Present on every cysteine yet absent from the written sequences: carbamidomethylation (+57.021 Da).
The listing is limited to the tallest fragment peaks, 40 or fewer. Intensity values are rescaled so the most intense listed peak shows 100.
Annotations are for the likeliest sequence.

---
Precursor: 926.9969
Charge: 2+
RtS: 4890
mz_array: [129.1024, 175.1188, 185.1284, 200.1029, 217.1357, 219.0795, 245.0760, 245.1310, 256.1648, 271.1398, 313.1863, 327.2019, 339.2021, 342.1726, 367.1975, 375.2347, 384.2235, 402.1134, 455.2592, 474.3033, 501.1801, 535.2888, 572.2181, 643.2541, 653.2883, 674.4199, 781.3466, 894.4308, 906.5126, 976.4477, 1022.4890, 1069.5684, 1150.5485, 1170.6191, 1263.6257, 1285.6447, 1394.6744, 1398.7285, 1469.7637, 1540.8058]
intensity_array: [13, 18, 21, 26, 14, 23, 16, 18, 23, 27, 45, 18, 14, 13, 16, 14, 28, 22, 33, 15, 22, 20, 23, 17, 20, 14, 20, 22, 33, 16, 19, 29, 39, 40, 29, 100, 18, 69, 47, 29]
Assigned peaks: y_1 (175.1188); y_3 (375.2347); y_4 (474.3033); y_6 (674.4199); y_8 (906.5126); y_9 (1069.5684); y_9^2 (535.2888); y_10 (1170.6191); y_11 (1285.6447); y_12 (1398.7285); y_13 (1469.7637); y_14 (1540.8058); b_2 (185.1284); b_3 (313.1863); b_4 (384.2235); b_5 (455.2592); b_4-NH3 (367.1975); internal AQ (200.1029); internal AAI (256.1648); internal AQA (271.1398)
Peptide candidates:
1) LAQAAIDTYTMTVVLSR (prob. 0.99)
Mods: none
Explained intensity: 62%
Backbone bonds with an ion: 12 of 16
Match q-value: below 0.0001
Protein match: Very long-chain specific acyl-CoA dehydrogenase, mitochondrial (A0A7M7G2G8)
Protein's organism: Nasonia vitripennis
Apparently also in the isolation window: AM[+15.9949]LQMIQQLQSDFER, 2+, precursor 927.45. Ions: b_2 (219.0795); y_5 (653.2883); y_6 (781.3466); y_7 (894.4308); y_8 (1022.4890); y_9 (1150.5485); y_10 (1263.6257); y_11 (1394.6744)

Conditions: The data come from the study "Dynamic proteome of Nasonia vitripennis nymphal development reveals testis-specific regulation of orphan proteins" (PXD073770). Species sampled: Nasonia vitripennis. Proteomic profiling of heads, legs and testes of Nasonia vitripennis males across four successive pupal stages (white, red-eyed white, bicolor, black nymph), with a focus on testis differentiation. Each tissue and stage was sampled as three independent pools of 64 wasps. Protease: trypsin. Acquisition was done on Q Exactive HF.